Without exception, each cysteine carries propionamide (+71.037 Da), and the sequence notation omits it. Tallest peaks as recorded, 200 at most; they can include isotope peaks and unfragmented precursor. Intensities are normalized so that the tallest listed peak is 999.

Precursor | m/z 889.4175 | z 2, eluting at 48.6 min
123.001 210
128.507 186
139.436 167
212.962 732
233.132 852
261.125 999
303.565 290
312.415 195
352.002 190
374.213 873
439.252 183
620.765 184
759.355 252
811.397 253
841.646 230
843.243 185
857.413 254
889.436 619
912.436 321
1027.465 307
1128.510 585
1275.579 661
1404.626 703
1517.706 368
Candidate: M(+15.99)LLEFTDTSYEEKR [secure, 99%]
Modifications: oxidation on M1; Error: -2.0 ppm; Cleavages seen: 7 of 13; Organism: Bos taurus; Stretches of unproven order: M1-L2, S9-R14
Identified fragments: y6 = 811.40, y7 = 912.44, y8 = 1027.47, y9 = 1128.51, y10 = 1275.58, y11 = 1404.63, y12 = 1517.71, y12^2 = 759.36, b2 = 261.13, b3 = 374.21, b4-CH4SO = 439.25, a2 = 233.13, precursor-CH4SO^2 = 857.41

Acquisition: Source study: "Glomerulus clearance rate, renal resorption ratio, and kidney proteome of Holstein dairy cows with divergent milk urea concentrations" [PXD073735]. This one is from Bos taurus. Recorded for this sample: strain: German Holstein; material: kidney cortex and medulla; medium: total mixed ration, 15% crude protein. Peptides were generated by digestion with trypsin. Acquired on Q Exactive HF.